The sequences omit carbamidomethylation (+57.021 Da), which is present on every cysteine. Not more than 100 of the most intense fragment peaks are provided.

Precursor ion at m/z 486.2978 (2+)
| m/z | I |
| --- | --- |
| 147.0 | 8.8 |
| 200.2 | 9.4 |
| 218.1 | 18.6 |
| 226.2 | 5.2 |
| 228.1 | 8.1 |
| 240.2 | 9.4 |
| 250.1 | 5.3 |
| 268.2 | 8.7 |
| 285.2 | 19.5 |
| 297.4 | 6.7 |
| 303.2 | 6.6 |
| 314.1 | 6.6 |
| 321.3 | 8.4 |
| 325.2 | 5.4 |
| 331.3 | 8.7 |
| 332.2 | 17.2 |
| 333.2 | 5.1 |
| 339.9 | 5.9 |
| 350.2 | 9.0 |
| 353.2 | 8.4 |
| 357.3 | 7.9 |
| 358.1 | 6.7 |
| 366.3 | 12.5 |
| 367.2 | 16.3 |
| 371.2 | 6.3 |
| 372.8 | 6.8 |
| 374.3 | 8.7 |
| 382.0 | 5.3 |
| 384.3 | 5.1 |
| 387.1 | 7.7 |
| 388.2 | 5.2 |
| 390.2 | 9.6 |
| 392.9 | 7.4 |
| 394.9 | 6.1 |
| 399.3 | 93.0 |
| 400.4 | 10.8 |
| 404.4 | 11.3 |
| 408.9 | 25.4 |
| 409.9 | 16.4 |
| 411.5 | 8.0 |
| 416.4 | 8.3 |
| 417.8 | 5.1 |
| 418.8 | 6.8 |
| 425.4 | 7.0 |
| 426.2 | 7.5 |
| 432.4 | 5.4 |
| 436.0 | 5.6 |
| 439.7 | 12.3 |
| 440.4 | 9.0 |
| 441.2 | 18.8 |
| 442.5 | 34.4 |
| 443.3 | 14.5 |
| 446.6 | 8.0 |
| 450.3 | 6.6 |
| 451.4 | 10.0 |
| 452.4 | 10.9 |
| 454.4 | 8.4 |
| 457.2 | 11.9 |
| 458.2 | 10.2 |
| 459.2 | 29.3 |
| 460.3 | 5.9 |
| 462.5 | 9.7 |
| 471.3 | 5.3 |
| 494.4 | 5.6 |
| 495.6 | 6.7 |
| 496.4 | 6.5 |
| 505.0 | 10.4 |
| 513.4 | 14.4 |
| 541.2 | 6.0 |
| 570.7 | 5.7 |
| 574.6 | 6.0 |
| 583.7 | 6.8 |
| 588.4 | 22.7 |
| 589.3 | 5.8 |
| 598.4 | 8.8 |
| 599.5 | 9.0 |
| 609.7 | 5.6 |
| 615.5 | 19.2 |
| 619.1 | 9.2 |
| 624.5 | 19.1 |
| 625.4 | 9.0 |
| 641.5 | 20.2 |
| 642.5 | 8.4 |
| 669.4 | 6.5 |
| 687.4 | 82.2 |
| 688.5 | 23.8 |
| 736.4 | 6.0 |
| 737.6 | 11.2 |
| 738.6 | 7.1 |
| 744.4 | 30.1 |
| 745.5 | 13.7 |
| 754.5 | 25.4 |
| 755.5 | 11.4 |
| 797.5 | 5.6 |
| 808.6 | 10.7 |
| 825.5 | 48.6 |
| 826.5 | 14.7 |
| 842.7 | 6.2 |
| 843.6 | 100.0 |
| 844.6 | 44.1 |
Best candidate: KK(+27.99)VEQLAK
ID confidence: tentative
Lower-ranked matches: (+27.99)-KKVEQLAK [speculative]; K(+27.99)KVEQLAK [speculative]
Localization is not certain.
Protein match: Probable eukaryotic initiation factor 4A (TCDM_08391, V5ASE8) | Residues: 272-279 | Observed mass: 970.581 Da
Peak identities, taking the likeliest candidate:
* 147.0 = y1
* 200.2 = y2-H2O
* 218.1 = y2
* 268.2 = b2-NH3
* 285.2 = b2
* 331.3 = y3
* 366.3 = b3-H2O
* 367.2 = b3-NH3
* 384.3 = b3
* 459.2 = y4
* 460.3 = y4+i
* 513.4 = b4
* 588.4 = y5
* 589.3 = y5+i
* 669.4 = y6-H2O
* 687.4 = y6
* 688.5 = y6+i
* 754.5 = b6
* 755.5 = b6+i
* 797.5 = a7
* 825.5 = b7
* 843.6 = y7
* 844.6 = y7+i

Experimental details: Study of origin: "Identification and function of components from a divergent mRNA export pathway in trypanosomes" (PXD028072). Organism of origin: Trypanosoma cruzi Dm28c. Recorded for this sample: strain: Dm28c; treatment: pull-down bait TceIF4AIII. The proteins underwent trypsin digestion. The instrument used was LTQ Orbitrap XL ETD. Expect fragment mass errors of up to 0.5 m/z.